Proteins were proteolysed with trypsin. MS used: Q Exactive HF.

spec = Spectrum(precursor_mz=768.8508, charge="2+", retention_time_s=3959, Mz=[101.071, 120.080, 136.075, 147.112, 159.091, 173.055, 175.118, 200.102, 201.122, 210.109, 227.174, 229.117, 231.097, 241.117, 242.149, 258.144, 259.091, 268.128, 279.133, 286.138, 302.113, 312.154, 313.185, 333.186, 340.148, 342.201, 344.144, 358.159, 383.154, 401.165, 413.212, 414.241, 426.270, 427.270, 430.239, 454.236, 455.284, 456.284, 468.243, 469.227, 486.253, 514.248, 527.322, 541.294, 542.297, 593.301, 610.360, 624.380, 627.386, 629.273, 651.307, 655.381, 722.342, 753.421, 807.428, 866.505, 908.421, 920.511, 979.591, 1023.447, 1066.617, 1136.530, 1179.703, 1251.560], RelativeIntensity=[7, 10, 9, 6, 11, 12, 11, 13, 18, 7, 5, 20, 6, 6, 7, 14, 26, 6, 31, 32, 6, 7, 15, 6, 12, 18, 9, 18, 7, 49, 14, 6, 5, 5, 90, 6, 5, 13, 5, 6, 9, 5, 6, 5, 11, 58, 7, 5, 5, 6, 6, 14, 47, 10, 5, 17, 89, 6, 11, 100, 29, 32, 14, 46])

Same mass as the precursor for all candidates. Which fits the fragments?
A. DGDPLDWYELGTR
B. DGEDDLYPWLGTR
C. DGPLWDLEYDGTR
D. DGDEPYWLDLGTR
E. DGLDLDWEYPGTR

DGLDLDWEYPGTR, listed as E.

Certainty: near certain
Assigned peaks:
immonium Y 136.08
immonium W 159.09
b2 173.06
y1 175.12
LD-CO internal 201.12
LD internal 229.12
a3 258.14
b3-H2O 268.13
b3 286.14
DW internal 302.11
y3 333.19
LDL internal 342.20
DLD internal 344.14
b4-H2O 383.15
b4 401.17
y4-NH3 413.21
y4 430.24
a5 486.25
b5 514.25
y5 593.30
b6 629.27
y6 722.34
y7 908.42
y8 1023.45
y9 1136.53
y10 1251.56